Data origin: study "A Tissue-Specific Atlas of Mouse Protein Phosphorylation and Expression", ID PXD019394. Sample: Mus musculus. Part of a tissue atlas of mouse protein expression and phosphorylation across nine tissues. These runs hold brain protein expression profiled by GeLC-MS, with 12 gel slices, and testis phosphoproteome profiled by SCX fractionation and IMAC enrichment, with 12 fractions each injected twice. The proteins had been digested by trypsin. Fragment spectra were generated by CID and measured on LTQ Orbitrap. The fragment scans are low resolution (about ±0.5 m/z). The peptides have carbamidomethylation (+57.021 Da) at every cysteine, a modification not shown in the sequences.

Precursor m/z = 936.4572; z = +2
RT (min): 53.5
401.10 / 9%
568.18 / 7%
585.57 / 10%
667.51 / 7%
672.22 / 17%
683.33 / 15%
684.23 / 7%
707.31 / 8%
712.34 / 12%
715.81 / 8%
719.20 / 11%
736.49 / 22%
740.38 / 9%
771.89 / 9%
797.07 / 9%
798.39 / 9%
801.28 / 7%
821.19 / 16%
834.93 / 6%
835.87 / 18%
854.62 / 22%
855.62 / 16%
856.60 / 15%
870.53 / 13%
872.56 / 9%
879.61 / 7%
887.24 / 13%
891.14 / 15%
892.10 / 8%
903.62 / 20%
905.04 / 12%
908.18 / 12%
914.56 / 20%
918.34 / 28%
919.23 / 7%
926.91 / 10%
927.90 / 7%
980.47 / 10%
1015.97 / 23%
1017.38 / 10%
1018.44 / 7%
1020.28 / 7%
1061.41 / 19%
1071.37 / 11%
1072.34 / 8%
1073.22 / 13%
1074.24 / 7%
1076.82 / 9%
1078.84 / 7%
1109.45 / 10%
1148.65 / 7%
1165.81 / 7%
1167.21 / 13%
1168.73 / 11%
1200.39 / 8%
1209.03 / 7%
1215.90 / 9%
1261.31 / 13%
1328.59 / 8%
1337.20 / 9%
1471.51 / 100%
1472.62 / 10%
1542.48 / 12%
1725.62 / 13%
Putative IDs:
1. TEVAPISIEMESFYQK (confidence 0.99)
Modifications: none
Matched intensity: 34%
Source protein: Beta-gamma crystallin domain containing 3 (Crybg3, A0A338P6N4)
Location: 1638-1653
Species: Mus musculus
Residues the ladder does not order: T1-E2, P5-I6, S7-I8, E9-M10, S12-Q15
What each peak is:
| m/z | ion |
|---|---|
| 672.22 | y5 |
| 801.28 | y6 |
| 1061.41 | y8 |
| 1261.31 | y10 |
| 1471.51 | y12 |
| 736.49 | y12^2 |
| 1542.48 | y13 |
| 771.89 | y13^2 |
| 821.19 | y14^2 |
| 401.10 | b4 |
| 1071.37 | b10 |
| 1200.39 | b11 |
| 1725.62 | b15 |
| 568.18 | y4-17 |
| 1072.34 | b10 13C |
| 1472.62 | y12 13C |